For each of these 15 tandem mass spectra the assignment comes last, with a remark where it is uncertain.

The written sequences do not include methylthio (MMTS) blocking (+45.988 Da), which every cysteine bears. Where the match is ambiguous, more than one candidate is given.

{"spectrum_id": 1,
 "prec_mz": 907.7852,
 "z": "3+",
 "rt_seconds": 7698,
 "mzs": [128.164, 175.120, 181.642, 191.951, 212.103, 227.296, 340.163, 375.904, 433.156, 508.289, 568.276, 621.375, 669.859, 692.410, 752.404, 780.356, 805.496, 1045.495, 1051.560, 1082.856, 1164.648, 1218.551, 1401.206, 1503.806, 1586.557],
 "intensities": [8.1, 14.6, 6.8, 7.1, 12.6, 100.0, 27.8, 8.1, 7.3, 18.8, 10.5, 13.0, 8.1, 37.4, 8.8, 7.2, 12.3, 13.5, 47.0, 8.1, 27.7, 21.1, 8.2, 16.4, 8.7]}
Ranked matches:
#1 DKEDIM[Oxidation]QWGVPNQIDMIALSFVR (confidence 90%)
Interpreted peaks:
| m/z | ion |
|---|---|
| 175.120 | y1 +R |
| 508.289 | y4 +SFV |
| 621.375 | y5 +L |
| 692.410 | y6 +A |
| 805.496 | y7 +I |
| 1051.560 | y9 +DM |
| 1164.648 | y10 +I |
| 1503.806 | y13 +PNQ |
| 752.404 | y13++ |
| 1218.551 | b10 |
| 212.103 | internal PN |
| 340.163 | internal PNQ |
| 568.276 | internal PNQID |

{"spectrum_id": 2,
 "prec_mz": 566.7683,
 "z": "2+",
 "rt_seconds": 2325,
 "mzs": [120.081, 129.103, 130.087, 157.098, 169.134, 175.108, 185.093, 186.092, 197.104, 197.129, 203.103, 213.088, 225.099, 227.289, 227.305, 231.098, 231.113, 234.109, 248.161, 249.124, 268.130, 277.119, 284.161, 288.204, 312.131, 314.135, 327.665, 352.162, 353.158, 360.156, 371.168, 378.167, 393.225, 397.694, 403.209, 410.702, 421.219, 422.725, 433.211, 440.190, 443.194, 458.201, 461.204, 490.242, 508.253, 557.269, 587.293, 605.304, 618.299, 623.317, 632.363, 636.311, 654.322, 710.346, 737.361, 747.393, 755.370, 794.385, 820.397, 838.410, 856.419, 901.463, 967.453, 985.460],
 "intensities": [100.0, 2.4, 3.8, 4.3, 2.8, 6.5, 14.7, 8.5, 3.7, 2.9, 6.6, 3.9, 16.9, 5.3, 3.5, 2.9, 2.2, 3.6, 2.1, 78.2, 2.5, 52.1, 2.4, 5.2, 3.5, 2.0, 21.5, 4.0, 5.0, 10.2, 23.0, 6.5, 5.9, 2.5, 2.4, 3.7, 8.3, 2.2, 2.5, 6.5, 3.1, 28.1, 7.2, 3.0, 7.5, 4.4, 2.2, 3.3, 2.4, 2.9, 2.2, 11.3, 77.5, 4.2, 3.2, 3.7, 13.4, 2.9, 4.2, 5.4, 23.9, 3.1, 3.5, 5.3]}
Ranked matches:
#1 FETTPVSHSGA (confidence 99%)
Interpreted peaks:
| m/z | ion |
|---|---|
| 234.109 | y3 +SGA |
| 371.168 | y4 +H |
| 458.201 | y5 +S |
| 557.269 | y6 +V |
| 654.322 | y7 +P |
| 327.665 | y7++ |
| 755.370 | y8 +T |
| 856.419 | y9 +T |
| 985.460 | y10 +E |
| 277.119 | b2 +FE |
| 378.167 | b3 +T |
| 353.158 | y4-H2O |
| 440.190 | y5-H2O |
| 636.311 | y7-H2O |
| 737.361 | y8-H2O |
| 838.410 | y9-H2O |
| 967.453 | y10-H2O |
| 360.156 | b3-H2O |
| 461.204 | b4-H2O |
| 249.124 | a2 |
| 169.134 | internal PV-CO |
| 175.108 | internal TT-CO |
| 185.093 | internal TT-H2O |
| 197.104 | internal SH-CO |
| 197.129 | internal PV |
| 203.103 | internal TT |
| 213.088 | internal ET-H2O |
| 225.099 | internal SH |
| 231.098 | internal ET |
| 284.161 | internal PVS |
| 312.131 | internal SHS |
| 421.219 | internal PVSH |
| 508.253 | internal PVSHS |
| 120.081 | imm F |

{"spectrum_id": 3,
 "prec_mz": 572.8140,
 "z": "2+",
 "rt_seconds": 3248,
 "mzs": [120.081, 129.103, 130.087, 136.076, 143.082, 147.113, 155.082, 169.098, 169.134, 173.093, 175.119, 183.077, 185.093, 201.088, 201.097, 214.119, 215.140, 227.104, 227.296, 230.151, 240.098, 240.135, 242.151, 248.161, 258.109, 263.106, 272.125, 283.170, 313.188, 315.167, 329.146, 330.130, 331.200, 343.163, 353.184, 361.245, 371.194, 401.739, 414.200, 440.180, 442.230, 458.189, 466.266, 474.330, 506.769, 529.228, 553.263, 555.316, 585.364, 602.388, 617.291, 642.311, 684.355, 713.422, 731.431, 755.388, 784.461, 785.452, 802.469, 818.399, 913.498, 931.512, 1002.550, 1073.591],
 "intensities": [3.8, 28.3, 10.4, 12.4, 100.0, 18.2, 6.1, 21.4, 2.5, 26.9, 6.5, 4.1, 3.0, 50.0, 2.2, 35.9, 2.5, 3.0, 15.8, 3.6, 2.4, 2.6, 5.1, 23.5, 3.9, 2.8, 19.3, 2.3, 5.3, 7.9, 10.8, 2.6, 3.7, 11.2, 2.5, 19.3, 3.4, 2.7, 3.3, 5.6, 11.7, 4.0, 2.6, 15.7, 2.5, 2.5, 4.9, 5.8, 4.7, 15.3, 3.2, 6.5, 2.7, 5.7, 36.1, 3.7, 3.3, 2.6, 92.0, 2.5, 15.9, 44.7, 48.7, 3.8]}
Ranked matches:
#1 AAAEAEQLLTK (confidence 99%)
Interpreted peaks:
| m/z | ion |
|---|---|
| 147.113 | y1 +K |
| 248.161 | y2 +T |
| 361.245 | y3 +L |
| 474.330 | y4 +L |
| 602.388 | y5 +Q |
| 731.431 | y6 +E |
| 802.469 | y7 +A |
| 401.739 | y7++ |
| 931.512 | y8 +E |
| 1002.550 | y9 +A |
| 1073.591 | y10 +A |
| 143.082 | b2 +AA |
| 214.119 | b3 +A |
| 343.163 | b4 +E |
| 414.200 | b5 +A |
| 129.103 | y1-H2O |
| 130.087 | y1-NH3 |
| 230.151 | y2-H2O |
| 585.364 | y5-NH3 |
| 713.422 | y6-H2O |
| 784.461 | y7-H2O |
| 913.498 | y8-H2O |
| 315.167 | a4 |
| 173.093 | internal AE-CO |
| 183.077 | internal AE-H2O |
| 201.088 | internal AE |
| 215.140 | internal LT |
| 240.098 | internal EQ-H2O |
| 242.151 | internal QL |
| 258.109 | internal EQ |
| 272.125 | internal AAE |
| 329.146 | internal AEQ |
| 330.130 | internal EAE |
| 353.184 | internal EQL-H2O |
| 371.194 | internal EQL |
| 442.230 | internal AEQL |
| 458.189 | internal EAEQ |

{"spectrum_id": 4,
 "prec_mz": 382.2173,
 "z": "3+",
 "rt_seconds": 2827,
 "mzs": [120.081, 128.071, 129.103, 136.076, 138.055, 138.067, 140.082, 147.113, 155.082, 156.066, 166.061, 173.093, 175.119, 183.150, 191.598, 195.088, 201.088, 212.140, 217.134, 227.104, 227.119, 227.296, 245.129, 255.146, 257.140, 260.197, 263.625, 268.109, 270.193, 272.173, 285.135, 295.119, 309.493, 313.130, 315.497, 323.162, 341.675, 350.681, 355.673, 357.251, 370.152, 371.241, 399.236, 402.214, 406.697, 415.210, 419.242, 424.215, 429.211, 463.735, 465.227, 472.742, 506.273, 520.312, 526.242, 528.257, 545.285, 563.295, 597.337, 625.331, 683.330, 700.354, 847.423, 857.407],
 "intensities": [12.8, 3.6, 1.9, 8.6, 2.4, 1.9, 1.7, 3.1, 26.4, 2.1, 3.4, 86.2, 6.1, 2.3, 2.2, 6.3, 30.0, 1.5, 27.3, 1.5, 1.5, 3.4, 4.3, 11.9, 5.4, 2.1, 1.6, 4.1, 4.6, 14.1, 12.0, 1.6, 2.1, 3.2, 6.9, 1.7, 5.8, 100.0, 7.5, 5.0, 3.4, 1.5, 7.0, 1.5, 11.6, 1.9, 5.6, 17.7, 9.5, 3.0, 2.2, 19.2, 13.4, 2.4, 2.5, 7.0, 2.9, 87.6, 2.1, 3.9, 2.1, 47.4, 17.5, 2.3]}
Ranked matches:
#1 RLEPEYPLK (confidence 90%)
Interpreted peaks:
| m/z | ion |
|---|---|
| 147.113 | y1 +K |
| 260.197 | y2 +L |
| 357.251 | y3 +P |
| 520.312 | y4 +Y |
| 270.193 | b2 +RL |
| 399.236 | b3 +E |
| 625.331 | b5 +PE |
| 129.103 | y1-H2O |
| 371.241 | a3 |
| 597.337 | a5 |
| 136.076 | imm Y |

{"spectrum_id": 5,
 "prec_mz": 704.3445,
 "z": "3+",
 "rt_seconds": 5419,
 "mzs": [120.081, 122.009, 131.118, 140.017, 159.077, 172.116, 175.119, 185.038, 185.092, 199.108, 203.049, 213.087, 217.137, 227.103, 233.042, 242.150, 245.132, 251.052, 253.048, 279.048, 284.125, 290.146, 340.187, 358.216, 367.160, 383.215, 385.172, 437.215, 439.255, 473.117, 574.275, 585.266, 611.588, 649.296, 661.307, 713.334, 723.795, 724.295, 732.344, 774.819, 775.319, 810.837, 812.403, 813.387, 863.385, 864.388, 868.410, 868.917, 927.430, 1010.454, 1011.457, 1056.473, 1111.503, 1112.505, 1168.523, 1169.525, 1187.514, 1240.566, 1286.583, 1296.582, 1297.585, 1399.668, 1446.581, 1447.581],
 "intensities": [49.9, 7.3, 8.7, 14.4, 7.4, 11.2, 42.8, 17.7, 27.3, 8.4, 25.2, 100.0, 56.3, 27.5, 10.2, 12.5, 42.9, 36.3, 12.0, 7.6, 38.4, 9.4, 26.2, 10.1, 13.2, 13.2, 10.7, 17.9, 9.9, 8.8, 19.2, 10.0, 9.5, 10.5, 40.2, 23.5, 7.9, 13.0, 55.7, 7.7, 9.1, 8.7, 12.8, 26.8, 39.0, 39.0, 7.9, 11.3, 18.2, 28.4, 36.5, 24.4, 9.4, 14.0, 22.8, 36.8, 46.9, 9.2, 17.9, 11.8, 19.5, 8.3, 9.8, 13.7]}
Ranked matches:
#1 MLLQPELVMEDVSQDHAR (confidence 99%)
Interpreted peaks:
| m/z | ion |
|---|---|
| 175.119 | y1 +R |
| 383.215 | y3 +HA |
| 713.334 | y6 +SQD |
| 812.403 | y7 +V |
| 927.430 | y8 +D |
| 1056.473 | y9 +E |
| 1187.514 | y10 +M |
| 1286.583 | y11 +V |
| 1399.668 | y12 +L |
| 813.387 | y14++ +PE |
| 245.132 | b2 +ML |
| 358.216 | b3 +L |
| 868.410 | y15-H2O++ |
| 217.137 | a2 |
| 340.187 | internal PEL |
| 439.255 | internal PELV |
| 868.917 | y15-H2O++ isotope |

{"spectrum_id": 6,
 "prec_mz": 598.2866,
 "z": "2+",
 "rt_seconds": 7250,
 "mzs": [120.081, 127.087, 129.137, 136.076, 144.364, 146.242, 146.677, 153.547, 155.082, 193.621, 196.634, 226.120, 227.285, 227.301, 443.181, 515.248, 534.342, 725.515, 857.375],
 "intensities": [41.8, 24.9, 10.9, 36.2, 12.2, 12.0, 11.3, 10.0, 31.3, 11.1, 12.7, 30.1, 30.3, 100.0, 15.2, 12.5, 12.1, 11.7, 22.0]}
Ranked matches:
#1 GPALWDIFCK (confidence 90%)
Interpreted peaks:
| m/z | ion |
|---|---|
| 443.181 | y3 +FCK |
| 857.375 | y6 +WDI |
| 155.082 | b2 +GP |
| 226.120 | b3 +A |
| 127.087 | a2 |
| 120.081 | imm F |

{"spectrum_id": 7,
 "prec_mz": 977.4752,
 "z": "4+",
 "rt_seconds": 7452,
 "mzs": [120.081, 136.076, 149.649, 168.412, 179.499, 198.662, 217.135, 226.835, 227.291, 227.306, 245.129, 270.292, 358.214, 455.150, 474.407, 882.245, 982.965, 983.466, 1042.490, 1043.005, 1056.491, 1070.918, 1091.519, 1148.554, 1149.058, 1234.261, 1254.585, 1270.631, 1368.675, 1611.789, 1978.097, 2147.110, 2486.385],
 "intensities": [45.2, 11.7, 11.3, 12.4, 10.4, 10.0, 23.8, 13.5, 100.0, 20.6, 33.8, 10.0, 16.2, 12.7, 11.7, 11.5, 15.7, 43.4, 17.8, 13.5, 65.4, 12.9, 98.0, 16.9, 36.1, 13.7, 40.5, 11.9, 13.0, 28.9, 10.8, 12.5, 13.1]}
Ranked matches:
#1 KNEETGWNTPIHVDAASGGFIAPFIYPELEWDFR (confidence 60%)
Interpreted peaks:
| m/z | ion |
|---|---|
| 1091.519 | y8 |
| 1254.585 | y9 +Y |
| 1611.789 | y12 +PFI |
| 982.965 | b19++ |
| 1056.491 | b20++ +F |
| 1148.554 | b22++ +IA |
| 217.135 | internal PF-CO |
| 245.129 | internal PF |
| 358.214 | internal PFI |
| 120.081 | imm F |
| 136.076 | imm Y |
| 1149.058 | b22++ isotope |

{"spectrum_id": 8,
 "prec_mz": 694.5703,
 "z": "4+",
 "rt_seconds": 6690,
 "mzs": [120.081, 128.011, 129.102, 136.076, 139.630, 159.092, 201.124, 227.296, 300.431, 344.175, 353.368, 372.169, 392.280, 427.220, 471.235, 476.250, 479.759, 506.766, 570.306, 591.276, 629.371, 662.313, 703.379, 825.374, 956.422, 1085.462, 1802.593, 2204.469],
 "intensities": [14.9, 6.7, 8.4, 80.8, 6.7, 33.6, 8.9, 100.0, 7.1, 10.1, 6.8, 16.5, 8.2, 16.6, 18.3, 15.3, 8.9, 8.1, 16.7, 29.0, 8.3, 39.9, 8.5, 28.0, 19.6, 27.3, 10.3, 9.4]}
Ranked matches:
#1 GGAWVVVDSQINSDYVEMYADETAR (confidence 90%)
Interpreted peaks:
| m/z | ion |
|---|---|
| 476.250 | y4 |
| 591.276 | y5 +D |
| 662.313 | y6 +A |
| 825.374 | y7 +Y |
| 956.422 | y8 +M |
| 1085.462 | y9 +E |
| 372.169 | b4 |
| 471.235 | b5 +V |
| 570.306 | b6 +V |
| 344.175 | a4 |
| 136.076 | imm Y |
| 159.092 | imm W |

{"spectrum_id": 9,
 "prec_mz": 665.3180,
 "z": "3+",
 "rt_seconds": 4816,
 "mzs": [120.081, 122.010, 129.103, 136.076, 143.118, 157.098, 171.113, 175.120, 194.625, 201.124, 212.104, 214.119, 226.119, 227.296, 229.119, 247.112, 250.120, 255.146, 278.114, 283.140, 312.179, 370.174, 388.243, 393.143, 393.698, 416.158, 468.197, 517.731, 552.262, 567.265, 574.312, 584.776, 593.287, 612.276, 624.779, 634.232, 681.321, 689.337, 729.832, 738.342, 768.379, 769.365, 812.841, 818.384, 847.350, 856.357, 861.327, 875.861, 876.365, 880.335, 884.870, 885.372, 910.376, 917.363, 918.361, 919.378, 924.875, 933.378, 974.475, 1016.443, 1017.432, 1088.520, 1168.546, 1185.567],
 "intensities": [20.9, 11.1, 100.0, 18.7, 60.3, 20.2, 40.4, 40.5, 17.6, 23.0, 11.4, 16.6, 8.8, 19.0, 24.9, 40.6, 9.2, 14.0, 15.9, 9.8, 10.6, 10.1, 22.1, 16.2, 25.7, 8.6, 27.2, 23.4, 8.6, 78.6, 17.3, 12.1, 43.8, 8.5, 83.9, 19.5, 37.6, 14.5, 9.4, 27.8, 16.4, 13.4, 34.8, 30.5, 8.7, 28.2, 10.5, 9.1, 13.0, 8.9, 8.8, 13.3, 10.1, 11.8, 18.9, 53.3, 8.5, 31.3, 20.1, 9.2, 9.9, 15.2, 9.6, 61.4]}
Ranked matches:
#1 AVVNYDFPNGVEDYVHR (confidence 99%)
Interpreted peaks:
| m/z | ion |
|---|---|
| 175.120 | y1 +R |
| 312.179 | y2 +H |
| 574.312 | y4 +YV |
| 689.337 | y5 +D |
| 818.384 | y6 +E |
| 974.475 | y8 +GV |
| 1088.520 | y9 +N |
| 1185.567 | y10 +P |
| 593.287 | y10++ |
| 171.113 | b2 +AV |
| 1168.546 | y10-NH3 |
| 584.776 | y10-NH3++ |
| 143.118 | a2 |
| 393.143 | internal NYD |
| 120.081 | imm F |
| 136.076 | imm Y |

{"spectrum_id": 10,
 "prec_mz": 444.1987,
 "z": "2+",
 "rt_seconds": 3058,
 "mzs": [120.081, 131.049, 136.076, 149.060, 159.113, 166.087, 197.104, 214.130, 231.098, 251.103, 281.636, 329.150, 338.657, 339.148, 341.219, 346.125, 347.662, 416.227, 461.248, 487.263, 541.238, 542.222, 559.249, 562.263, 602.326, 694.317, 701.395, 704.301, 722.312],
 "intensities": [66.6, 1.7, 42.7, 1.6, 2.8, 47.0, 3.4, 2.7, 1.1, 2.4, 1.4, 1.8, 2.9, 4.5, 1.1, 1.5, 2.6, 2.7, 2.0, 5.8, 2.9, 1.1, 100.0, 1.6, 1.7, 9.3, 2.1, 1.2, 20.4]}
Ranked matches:
#1 GRTEDYF (confidence 90%)
Interpreted peaks:
| m/z | ion |
|---|---|
| 166.087 | y1 +F |
| 329.150 | y2 +Y |
| 214.130 | b2 +GR |
| 559.249 | b5 +TED |
| 722.312 | b6 +Y |
| 197.104 | b2-NH3 |
| 541.238 | b5-H2O |
| 542.222 | b5-NH3 |
| 704.301 | b6-H2O |
| 694.317 | a6 |
| 231.098 | internal TE |
| 346.125 | internal TED |
| 120.081 | imm F |
| 136.076 | imm Y |

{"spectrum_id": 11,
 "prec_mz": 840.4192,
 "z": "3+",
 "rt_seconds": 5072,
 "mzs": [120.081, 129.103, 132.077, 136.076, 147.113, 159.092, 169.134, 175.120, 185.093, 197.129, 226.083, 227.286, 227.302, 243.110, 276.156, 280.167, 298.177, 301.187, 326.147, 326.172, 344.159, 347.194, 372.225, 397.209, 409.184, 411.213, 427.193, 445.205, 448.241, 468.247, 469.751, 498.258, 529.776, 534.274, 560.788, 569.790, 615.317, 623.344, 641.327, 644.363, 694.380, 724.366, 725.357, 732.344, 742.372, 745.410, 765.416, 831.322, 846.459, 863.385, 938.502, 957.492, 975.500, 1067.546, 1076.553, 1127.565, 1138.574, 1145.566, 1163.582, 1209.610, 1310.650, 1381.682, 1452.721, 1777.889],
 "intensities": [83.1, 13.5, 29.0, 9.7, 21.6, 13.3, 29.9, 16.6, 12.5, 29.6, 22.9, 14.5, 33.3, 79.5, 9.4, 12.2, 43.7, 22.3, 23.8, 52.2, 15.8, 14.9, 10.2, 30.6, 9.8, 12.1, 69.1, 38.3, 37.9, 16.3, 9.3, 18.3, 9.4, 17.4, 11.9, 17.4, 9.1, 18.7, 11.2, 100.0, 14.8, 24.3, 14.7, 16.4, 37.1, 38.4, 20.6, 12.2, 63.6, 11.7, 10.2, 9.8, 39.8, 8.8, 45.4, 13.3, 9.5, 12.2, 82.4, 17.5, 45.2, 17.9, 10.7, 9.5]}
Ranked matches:
#1 NQTTPVTPVEAAFSTETTPVTAEK (confidence 99%)
Interpreted peaks:
| m/z | ion |
|---|---|
| 147.113 | y1 +K |
| 276.156 | y2 +E |
| 347.194 | y3 +A |
| 448.241 | y4 +T |
| 644.363 | y6 +PV |
| 745.410 | y7 +T |
| 846.459 | y8 +T |
| 975.500 | y9 +E |
| 1076.553 | y10 +T |
| 1163.582 | y11 +S |
| 1310.650 | y12 +F |
| 1381.682 | y13 +A |
| 1452.721 | y14 +A |
| 1777.889 | y17 +PVE |
| 243.110 | b2 +NQ |
| 344.159 | b3 +T |
| 445.205 | b4 +T |
| 641.327 | b6 +PV |
| 742.372 | b7 +T |
| 938.502 | b9 +PV |
| 1067.546 | b10 +E |
| 1138.574 | b11 +A |
| 1209.610 | b12 +A |
| 129.103 | y1-H2O |
| 957.492 | y9-H2O |
| 529.776 | y10-H2O++ |
| 1145.566 | y11-H2O |
| 226.083 | b2-NH3 |
| 326.147 | b3-H2O |
| 427.193 | b4-H2O |
| 724.366 | b7-H2O |
| 169.134 | internal PV-CO |
| 197.129 | internal PV |
| 280.167 | internal TPV-H2O |
| 298.177 | internal TPV |
| 326.172 | internal PVE |
| 397.209 | internal PVEA |
| 468.247 | internal PVEAA |
| 498.258 | internal PVTAE |
| 615.317 | internal PVEAAF |
| 623.344 | internal PVTPVE |
| 120.081 | imm F |

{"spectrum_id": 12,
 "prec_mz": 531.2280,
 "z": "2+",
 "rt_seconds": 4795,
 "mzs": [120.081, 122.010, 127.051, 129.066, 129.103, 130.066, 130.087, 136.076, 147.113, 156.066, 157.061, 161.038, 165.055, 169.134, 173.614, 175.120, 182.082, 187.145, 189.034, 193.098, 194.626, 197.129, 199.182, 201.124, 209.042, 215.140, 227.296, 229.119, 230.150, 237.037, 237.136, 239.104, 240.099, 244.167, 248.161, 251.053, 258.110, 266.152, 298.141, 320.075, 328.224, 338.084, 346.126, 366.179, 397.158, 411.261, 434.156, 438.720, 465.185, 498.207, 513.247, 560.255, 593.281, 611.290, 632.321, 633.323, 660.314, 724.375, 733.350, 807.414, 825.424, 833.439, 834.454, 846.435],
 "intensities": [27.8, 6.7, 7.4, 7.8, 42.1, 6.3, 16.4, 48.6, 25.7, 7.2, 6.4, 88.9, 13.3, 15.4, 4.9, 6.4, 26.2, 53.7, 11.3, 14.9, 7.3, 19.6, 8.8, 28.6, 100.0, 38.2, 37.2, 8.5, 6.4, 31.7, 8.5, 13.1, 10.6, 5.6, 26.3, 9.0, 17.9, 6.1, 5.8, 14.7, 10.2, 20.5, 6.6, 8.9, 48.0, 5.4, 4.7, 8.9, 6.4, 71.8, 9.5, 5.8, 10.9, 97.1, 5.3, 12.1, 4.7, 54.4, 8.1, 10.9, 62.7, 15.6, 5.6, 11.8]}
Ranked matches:
#1 SCTLLTCTK (confidence 99%)
Interpreted peaks:
| m/z | ion |
|---|---|
| 147.113 | y1 +K |
| 248.161 | y2 +T |
| 397.158 | y3 +C |
| 498.207 | y4 +T |
| 611.290 | y5 +L |
| 724.375 | y6 +L |
| 825.424 | y7 +T |
| 237.037 | b2 +SC |
| 338.084 | b3 +T |
| 129.103 | y1-H2O |
| 130.087 | y1-NH3 |
| 230.150 | y2-H2O |
| 593.281 | y5-H2O |
| 807.414 | y7-H2O |
| 320.075 | b3-H2O |
| 209.042 | a2 |
| 187.145 | internal TL-CO |
| 197.129 | internal TL-H2O |
| 215.140 | internal TL |
| 251.053 | internal CT |
| 328.224 | internal TLL |
| 465.185 | internal LTCT |

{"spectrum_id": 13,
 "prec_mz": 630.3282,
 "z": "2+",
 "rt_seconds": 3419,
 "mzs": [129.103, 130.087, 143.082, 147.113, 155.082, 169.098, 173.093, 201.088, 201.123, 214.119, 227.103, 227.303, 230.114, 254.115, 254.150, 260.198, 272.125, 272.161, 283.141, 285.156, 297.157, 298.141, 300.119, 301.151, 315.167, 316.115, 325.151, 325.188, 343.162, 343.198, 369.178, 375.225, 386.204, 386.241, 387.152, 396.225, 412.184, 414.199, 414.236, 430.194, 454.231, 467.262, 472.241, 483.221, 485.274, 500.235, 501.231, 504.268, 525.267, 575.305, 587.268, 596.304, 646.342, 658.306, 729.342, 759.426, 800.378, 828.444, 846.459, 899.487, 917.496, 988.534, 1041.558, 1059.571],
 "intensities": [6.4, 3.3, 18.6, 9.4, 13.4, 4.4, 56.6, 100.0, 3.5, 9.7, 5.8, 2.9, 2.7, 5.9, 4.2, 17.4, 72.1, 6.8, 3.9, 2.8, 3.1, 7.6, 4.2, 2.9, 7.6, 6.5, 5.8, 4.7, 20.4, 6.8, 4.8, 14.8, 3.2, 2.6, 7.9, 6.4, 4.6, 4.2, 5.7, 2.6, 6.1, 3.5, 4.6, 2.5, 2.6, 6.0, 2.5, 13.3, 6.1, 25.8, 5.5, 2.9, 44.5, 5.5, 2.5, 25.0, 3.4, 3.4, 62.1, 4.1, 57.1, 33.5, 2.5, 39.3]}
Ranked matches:
#1 AEAAASLAAEDLK (confidence 99%)
Interpreted peaks:
| m/z | ion |
|---|---|
| 147.113 | y1 +K |
| 260.198 | y2 +L |
| 375.225 | y3 +D |
| 504.268 | y4 +E |
| 575.305 | y5 +A |
| 646.342 | y6 +A |
| 759.426 | y7 +L |
| 846.459 | y8 +S |
| 917.496 | y9 +A |
| 988.534 | y10 +A |
| 1059.571 | y11 +A |
| 201.088 | b2 +AE |
| 272.125 | b3 +A |
| 343.162 | b4 +A |
| 414.199 | b5 +A |
| 501.231 | b6 +S |
| 129.103 | y1-H2O |
| 130.087 | y1-NH3 |
| 828.444 | y8-H2O |
| 899.487 | y9-H2O |
| 1041.558 | y11-H2O |
| 254.115 | b3-H2O |
| 325.151 | b4-H2O |
| 483.221 | b6-H2O |
| 596.304 | b7-H2O |
| 173.093 | a2 |
| 315.167 | a4 |
| 386.204 | a5 |
| 143.082 | internal AA |
| 201.123 | internal SL |
| 214.119 | internal AAA |
| 230.114 | internal AAS |
| 254.150 | internal ASL-H2O |
| 272.161 | internal ASL |
| 301.151 | internal AAAS |
| 316.115 | internal AED |
| 343.198 | internal AASL |
| 387.152 | internal AAED |

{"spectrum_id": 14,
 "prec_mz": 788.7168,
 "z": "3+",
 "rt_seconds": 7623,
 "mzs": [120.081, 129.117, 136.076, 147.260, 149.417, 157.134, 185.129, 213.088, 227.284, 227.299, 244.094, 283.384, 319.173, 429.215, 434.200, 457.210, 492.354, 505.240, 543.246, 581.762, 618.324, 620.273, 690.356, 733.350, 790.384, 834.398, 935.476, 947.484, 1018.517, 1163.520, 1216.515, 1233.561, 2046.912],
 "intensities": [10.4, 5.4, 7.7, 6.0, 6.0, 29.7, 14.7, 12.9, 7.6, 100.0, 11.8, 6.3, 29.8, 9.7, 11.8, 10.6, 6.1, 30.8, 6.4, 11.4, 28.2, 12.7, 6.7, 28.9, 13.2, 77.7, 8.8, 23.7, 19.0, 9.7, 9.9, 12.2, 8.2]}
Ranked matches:
#1 AIPDPFYGLENEAITDIADSGR (confidence 90%)
Interpreted peaks:
| m/z | ion |
|---|---|
| 319.173 | y3 +SGR |
| 434.200 | y4 +D |
| 505.240 | y5 +A |
| 618.324 | y6 +I |
| 733.350 | y7 +D |
| 834.398 | y8 +T |
| 947.484 | y9 +I |
| 1018.517 | y10 +A |
| 185.129 | b2 +AI |
| 157.134 | a2 |
| 213.088 | internal PD |
| 244.094 | internal EN |
| 457.210 | internal PDPF |
| 620.273 | internal PDPFY |
| 120.081 | imm F |
| 136.076 | imm Y |

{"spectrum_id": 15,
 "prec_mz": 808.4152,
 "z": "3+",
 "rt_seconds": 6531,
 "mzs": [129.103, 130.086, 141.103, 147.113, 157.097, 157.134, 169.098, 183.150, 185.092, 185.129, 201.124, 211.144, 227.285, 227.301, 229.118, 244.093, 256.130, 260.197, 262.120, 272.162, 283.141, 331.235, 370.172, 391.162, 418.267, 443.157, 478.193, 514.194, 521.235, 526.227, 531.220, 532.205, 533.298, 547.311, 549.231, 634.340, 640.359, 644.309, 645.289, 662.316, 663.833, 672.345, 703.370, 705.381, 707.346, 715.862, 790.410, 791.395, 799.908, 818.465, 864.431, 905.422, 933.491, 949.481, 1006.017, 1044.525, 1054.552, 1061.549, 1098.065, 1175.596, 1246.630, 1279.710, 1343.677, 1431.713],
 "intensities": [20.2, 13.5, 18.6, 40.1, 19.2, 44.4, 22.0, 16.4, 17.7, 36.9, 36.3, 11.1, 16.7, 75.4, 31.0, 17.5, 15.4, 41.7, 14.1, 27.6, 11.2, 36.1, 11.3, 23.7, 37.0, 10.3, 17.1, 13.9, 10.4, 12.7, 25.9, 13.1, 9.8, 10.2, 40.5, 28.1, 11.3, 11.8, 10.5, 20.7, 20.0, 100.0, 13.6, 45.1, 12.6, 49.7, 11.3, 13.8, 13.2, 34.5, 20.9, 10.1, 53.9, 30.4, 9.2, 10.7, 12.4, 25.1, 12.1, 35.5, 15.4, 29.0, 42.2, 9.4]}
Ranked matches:
#1 VESPLGIEGCLPNHSGDVISLLK (confidence 90%)
Interpreted peaks:
| m/z | ion |
|---|---|
| 147.113 | y1 +K |
| 260.197 | y2 +L |
| 1279.710 | y12 |
| 640.359 | y12++ |
| 799.908 | y15++ +GCL |
| 864.431 | y16++ +E |
| 949.481 | y18++ +GI |
| 1006.017 | y19++ +L |
| 1054.552 | y20++ +P |
| 703.370 | y20+++ |
| 1098.065 | y21++ +S |
| 229.118 | b2 +VE |
| 129.103 | y1-H2O |
| 130.086 | y1-NH3 |
| 791.395 | y15-NH3++ |
| 201.124 | a2 |

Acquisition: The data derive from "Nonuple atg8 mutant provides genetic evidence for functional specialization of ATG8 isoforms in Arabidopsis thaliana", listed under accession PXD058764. Source organism: Arabidopsis thaliana. Sample details: strain: Col-0; material: seedlings, 7-day-old; extract: streptavidin pull-down of biotinylated proteins, on-bead trypsin digest. The digesting enzyme was trypsin. Run on Orbitrap Exploris 480, fragmented with HCD.